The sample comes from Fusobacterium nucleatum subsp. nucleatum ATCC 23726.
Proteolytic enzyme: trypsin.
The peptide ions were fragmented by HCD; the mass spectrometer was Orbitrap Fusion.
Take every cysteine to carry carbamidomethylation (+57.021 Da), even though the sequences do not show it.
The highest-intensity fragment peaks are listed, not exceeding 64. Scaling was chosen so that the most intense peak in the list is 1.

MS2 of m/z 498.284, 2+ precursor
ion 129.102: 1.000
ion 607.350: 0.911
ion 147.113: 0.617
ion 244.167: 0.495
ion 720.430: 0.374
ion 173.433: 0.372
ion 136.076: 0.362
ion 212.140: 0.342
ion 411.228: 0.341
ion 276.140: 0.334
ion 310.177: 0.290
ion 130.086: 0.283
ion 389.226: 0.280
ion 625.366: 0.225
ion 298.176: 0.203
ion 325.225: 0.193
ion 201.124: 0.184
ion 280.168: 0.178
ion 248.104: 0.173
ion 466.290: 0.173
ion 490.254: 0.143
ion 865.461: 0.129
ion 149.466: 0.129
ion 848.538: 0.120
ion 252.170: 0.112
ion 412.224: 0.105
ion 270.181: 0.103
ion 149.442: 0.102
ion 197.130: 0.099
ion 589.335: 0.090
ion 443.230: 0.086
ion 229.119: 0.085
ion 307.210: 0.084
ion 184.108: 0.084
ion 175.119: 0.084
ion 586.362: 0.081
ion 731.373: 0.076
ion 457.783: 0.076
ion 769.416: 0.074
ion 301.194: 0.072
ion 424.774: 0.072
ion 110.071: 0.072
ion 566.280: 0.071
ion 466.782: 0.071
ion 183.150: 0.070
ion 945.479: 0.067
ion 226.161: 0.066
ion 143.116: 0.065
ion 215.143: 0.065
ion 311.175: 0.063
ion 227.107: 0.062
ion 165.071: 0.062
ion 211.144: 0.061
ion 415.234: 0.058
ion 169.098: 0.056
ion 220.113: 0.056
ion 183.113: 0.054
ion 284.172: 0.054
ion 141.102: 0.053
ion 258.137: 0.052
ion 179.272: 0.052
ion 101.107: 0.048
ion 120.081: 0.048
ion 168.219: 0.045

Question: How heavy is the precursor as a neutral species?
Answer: 994.553 Da, calculated as (m/z − 1.00728) × 2.

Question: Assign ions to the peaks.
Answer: 147.113 (y1+ +K), 310.177 (y2+ +Y), 411.228 (y3+ +T), 607.350 (y5+ +PV), 720.430 (y6+ +L), 848.538 (y7+ +K), 424.774 (y7++), 276.140 (b2+ +M[Oxidation]K), 389.226 (b3+ +L), 129.102 (y1-H2O+), 130.086 (y1-NH3+), 589.335 (y5-H2O+), 212.140 (b2-CH4SO+), 325.225 (b3-CH4SO+), 284.172 (b5-H2O++), 466.290 (prec-CH4SO++), 280.168 (int. PVT-H2O), 298.176 (int. PVT), 101.107 (imm(K)), 136.076 (imm(Y))

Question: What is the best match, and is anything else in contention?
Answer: M[Oxidation]KLPVTYK
Estimated confidence: confident
Runners-up: none